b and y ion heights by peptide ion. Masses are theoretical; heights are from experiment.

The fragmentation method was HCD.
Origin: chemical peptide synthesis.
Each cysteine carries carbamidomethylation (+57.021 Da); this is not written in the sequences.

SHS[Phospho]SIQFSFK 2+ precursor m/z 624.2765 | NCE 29
147.113 <25> y1
225.098 <100> b2
294.181 <19> y2
381.213 <21> y3
392.097 <7> b3
528.282 <23> y4
580.760 <35> y9 2+
592.213 <6> b5
656.340 <16> y5
720.271 <14> b6
769.424 <8> y6
856.456 <32> y7
867.340 <8> b7
954.372 <4> b8
1023.455 <41> y8

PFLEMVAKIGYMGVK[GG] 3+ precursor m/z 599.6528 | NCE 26
245.128 <30> b2
261.156 <100> y1
358.213 <12> b3
360.224 <13> y2
417.246 <18> y3
458.752 <8> b8 2+
487.255 <14> b4
515.294 <10> b9 2+
540.797 <3> y9 2+
543.804 <4> b10 2+
548.286 <9> y4
590.331 <6> y10 2+
618.296 <15> b5
655.852 <11> y11 2+
690.856 <5> b12 2+
711.349 <9> y5
717.364 <27> b6
719.367 <16> b13 2+
720.373 <20> y12 2+
768.371 <19> y6
768.901 <20> b14 2+
776.915 <37> y13 2+
788.401 <27> b7
850.449 <13> y14 2+
881.455 <15> y7
916.496 <7> b8
1009.550 <5> y8
1080.587 <6> y9
1437.727 <5> b13

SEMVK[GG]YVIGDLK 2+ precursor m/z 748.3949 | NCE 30
147.113 <17> y1
217.082 <70> b2
260.197 <41> y2
348.122 <71> b3
375.224 <8> y3
432.245 <54> y4
447.191 <18> b4
525.303 <22> y8 2+
545.329 <45> y5
574.837 <32> y9 2+
640.358 <44> y10 2+
644.398 <35> y6
689.329 <15> b5
704.879 <3> y11 2+
807.461 <96> y7
852.392 <8> b6
951.460 <14> b7
1049.599 <100> y8
1064.544 <13> b8
1121.566 <4> b9
1148.667 <36> y9
1236.593 <5> b10
1279.708 <18> y10

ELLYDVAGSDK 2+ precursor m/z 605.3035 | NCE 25
147.113 <4> y1
243.134 <53> b2
262.140 <3> y2
349.172 <3> y3
356.218 <15> b3
406.193 <22> y4
427.698 <9> y8 2+
477.230 <39> y5
484.240 <17> y9 2+
519.281 <2> b4
540.782 <2> y10 2+
576.299 <25> y6
634.308 <1> b5
691.326 <80> y7
733.377 <1> b6
854.389 <100> y8
967.473 <57> y9
1080.557 <1> y10

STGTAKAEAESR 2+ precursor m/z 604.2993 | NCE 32
175.119 <22> y1
189.087 <14> b2
262.151 <64> y2
347.156 <12> b4
391.194 <6> y3
395.706 <16> y7 2+
418.193 <8> b5
431.225 <10> y8 2+
462.231 <22> y4
481.749 <13> y9 2+
510.259 <59> y10 2+
546.288 <7> b6
560.783 <21> y11 2+
591.273 <26> y5
617.325 <9> b7
662.310 <100> y6
790.405 <52> y7
861.442 <40> y8
946.448 <13> b10
1019.512 <22> y10

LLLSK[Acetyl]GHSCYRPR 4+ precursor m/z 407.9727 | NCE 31
175.119 <6> y1
227.175 <13> b2
272.172 <8> y2
376.187 <2> y5 2+
401.533 <11> y9 3+
419.703 <9> y6 2+
430.544 <16> y10 3+
468.238 <9> y11 3+
488.233 <11> y7 2+
516.743 <72> y8 2+
601.796 <31> y9 2+
645.312 <100> y10 2+
701.854 <11> y11 2+
751.367 <2> y5
838.399 <2> y6

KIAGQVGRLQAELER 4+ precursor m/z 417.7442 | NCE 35
175.119 <48> y1
242.186 <5> b2
304.162 <16> y2
313.223 <6> b3
370.245 <7> b4
405.751 <1> b8 2+
417.246 <100> y3
462.293 <4> b9 2+
498.303 <12> b5
507.788 <2> y8 2+
526.322 <8> b10 2+
536.299 <64> y9 2+
546.288 <12> y4
561.841 <6> b11 2+
585.833 <34> y10 2+
617.325 <10> y5
745.384 <2> y6
858.468 <4> y7

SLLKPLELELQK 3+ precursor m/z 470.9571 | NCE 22
147.113 <3> y1
201.123 <50> b2
275.171 <3> y2
314.207 <3> b3
315.695 <13> y5 2+
326.723 <1> b6 2+
388.255 <10> y3
391.245 <7> b7 2+
447.787 <2> b8 2+
485.284 <18> y8 2+
512.308 <2> b9 2+
517.298 <16> y4
549.332 <15> y9 2+
605.874 <100> y10 2+
630.382 <17> y5
652.439 <4> b6
662.416 <5> y11 2+
759.425 <3> y6
781.482 <10> b7
894.566 <1> b8
969.562 <23> y8

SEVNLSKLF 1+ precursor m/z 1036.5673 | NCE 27
217.082 <9> b2
316.150 <9> b3
407.265 <30> y3
430.193 <27> b4
494.297 <26> y4
543.277 <38> b5
607.381 <8> y5
630.309 <25> b6
721.424 <7> y6
758.404 <17> b7
820.493 <8> y7
871.488 <100> b8

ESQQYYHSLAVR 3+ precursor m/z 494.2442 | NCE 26
175.119 <12> y1
217.082 <5> b2
274.187 <3> y2
341.703 <35> y6 2+
345.224 <12> y3
423.235 <47> y7 2+
458.309 <7> y4
504.767 <100> y8 2+
545.341 <31> y5
568.796 <39> y9 2+
632.825 <9> y10 2+
676.341 <12> y11 2+
682.399 <16> y6
845.463 <5> y7

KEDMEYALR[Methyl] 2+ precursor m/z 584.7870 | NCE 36
189.135 <75> y1
258.145 <5> b2
302.219 <8> y2
373.256 <8> y3
536.319 <39> y4
665.362 <34> y5
796.402 <58> y6
911.429 <94> y7
1040.472 <100> y8